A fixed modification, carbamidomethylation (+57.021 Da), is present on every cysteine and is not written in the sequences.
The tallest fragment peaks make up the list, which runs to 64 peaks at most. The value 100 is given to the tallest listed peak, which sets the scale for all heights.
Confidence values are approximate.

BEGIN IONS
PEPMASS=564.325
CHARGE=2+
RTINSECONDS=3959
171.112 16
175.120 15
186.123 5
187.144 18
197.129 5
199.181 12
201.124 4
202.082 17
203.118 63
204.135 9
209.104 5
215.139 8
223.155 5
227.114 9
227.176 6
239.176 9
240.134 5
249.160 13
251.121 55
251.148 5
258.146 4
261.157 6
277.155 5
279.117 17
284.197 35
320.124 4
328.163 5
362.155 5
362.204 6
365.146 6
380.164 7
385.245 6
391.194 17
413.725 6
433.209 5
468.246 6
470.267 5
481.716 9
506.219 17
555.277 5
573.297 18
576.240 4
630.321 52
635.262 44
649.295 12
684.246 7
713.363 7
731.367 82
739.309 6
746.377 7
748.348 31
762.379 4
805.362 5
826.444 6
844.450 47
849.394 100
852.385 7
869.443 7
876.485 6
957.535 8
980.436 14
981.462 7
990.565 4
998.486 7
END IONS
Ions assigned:
y2	204.135
y3	261.157
y4	362.204
y6	573.297
y7	630.321
y8	731.367
y9	844.450
y10	957.535
b2	171.112
b3	284.197
y2-H2O	186.123
y8-H2O	713.363
y9-H2O	826.444
y9-H2O++	413.725
y10-H2O++	470.267
ILTG internal	385.245
Candidates, best first:
- GLILTGPNTGGK | 99%
Formula: C49H86N14O16 | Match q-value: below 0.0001 | Protein: Endonuclease MutS2 (mutS2, O67287) | Location: 324-335 | Protein's organism: Aquifex aeolicus | Order taken from the database: G1-L2, P7-N8, G11-K12
Probable second peptide in the scan: FMTIEDSER, 2+, precursor 564.26. Ions: y1 175.120, b2 279.117, b3 380.164, y3 391.194, y4 506.219, y5 635.262, y6 748.348, y7 849.394, y8 980.436

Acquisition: The sample under study is from Aquifex aeolicus. The sample: strain: VF5; material: cells; medium: SME mineral medium with thiosulfate under H2/CO2; time: late exponential phase; extract: total protein extract (5% SDS), S-Trap digestion. Proteins were subjected to digestion with trypsin. Instrument: Q Exactive; fragmentation: HCD.